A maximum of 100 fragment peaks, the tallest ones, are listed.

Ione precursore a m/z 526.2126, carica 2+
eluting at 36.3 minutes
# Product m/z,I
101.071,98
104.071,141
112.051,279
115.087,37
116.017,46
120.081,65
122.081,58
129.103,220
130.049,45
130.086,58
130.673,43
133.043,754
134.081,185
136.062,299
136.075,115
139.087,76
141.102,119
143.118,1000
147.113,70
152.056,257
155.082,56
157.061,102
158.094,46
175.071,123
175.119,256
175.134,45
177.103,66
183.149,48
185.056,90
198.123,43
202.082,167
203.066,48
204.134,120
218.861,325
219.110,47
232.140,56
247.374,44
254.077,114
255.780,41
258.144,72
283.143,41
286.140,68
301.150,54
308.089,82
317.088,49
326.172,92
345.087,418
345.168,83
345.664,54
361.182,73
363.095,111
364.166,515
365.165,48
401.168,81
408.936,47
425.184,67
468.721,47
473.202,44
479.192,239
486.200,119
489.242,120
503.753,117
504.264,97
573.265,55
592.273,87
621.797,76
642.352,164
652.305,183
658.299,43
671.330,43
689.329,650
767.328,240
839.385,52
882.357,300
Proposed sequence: DSC(cam)PLD(cam)C(cam)K
Estimated confidence: 70%
Alternative assignments: DSC(cam)PLDC(cam)K(cam) 5%
These differ only in where the modification sits.
Observed mass: 1050.411 Da
Peak assignments, taking the likeliest candidate: 133.043 (C(cam) immonium), 689.329 (y5), 345.087 (b3-H2O), 479.192 (y3), 129.103 (y1-H2O), 175.071 (a2), 363.095 (b3), 185.056 (b2-H2O), 592.273 (y4), 345.168 (y5²⁺), 147.113 (y1), 425.184 (y6²⁺), 130.086 (y1-NH3), 203.066 (b2)

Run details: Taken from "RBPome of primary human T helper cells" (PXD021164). The sample under study is from Homo sapiens. The sample: material: CD4+ T helper cells (TH0 culture); treatment: UV crosslinking; extract: oligo-dT RNA interactome capture eluate, RNase treated. Protease used: trypsin. Instrument = Q Exactive HF; fragmentation = HCD.